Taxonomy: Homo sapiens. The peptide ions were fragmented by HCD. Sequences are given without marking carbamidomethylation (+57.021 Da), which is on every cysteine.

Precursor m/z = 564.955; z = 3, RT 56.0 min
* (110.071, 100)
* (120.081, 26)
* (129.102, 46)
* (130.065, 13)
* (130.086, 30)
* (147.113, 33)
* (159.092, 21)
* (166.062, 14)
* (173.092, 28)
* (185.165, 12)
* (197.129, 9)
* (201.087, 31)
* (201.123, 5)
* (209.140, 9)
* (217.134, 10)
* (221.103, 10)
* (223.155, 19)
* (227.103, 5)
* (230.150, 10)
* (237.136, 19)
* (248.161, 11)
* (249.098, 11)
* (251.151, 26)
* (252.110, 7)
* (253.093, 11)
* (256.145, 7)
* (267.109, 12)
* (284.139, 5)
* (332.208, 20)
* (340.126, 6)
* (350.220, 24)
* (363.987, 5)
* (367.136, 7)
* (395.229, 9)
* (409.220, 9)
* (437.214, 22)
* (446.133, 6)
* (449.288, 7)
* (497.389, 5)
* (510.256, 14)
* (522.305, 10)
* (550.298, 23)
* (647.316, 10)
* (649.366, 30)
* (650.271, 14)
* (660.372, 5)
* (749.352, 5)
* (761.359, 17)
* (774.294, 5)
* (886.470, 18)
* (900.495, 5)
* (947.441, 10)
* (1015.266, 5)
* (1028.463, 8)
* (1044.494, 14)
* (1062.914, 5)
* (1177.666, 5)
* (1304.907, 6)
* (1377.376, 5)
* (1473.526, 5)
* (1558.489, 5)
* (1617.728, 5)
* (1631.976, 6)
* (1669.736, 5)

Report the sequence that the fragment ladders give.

From precursor m/z 564.955 and charge 3+, the neutral mass comes to 1691.843 Da.

Reading from the C-terminal end, the y series starts at water plus a proton (19.018):
y1 147.113: +128.095 = K
y2 248.161: +101.048 = T
y3 395.229: +147.068 = F
y4 510.256: +115.027 = D
y5 647.316: +137.060 = H
y6 761.359: +114.043 = N
y7 947.441: +186.082 = W
y8 1044.494: +97.053 = P
From the final y ion to the whole peptide (MH+): 648.36 = a gap of unknown composition

b ions in order from the N-terminus, measured from a proton (1.007):
b2 201.087: +200.080 = maybe A + E; order not shown
b4 437.214: +236.127 = maybe H + V; order not shown
b5 550.298: +113.084 = L/I
b6 649.366: +99.068 = V

The steps fix (200.080 Da)(236.127 Da)LVPWNHDFTK, where a mass stands for residues that they leave open. Each L may be isoleucine.

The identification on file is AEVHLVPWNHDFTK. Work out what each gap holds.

AE weighs 200.080, for the gap of 200.080.
VH weighs 236.127, for the gap of 236.127.
Whole peptide: calculated 1691.842 Da, measured 1691.843.

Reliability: firm, 99%
Interpreted peaks: 110.07 H immonium, 120.08 F immonium, 129.10 y1-H2O, 130.09 y1-NH3, 147.11 y1, 159.09 W immonium, 173.09 a2, 197.13 internal VP, 201.09 b2, 209.14 internal VH-CO, 223.16 internal HL-CO, 230.15 y2-H2O, 237.14 internal VH, 248.16 y2, 251.15 internal HL, 252.11 internal NH, 253.09 internal HD, 256.15 internal PW-CO, 284.14 internal PW, 350.22 internal VHL, 367.14 internal NHD, 395.23 y3, 409.22 a4, 437.21 b4, 449.29 internal VHLV, 510.26 y4, 522.31 a5, 550.30 b5, 647.32 y5, 649.37 b6, 650.27 internal PWNHD, 761.36 y6, 947.44 y7, 1044.49 y8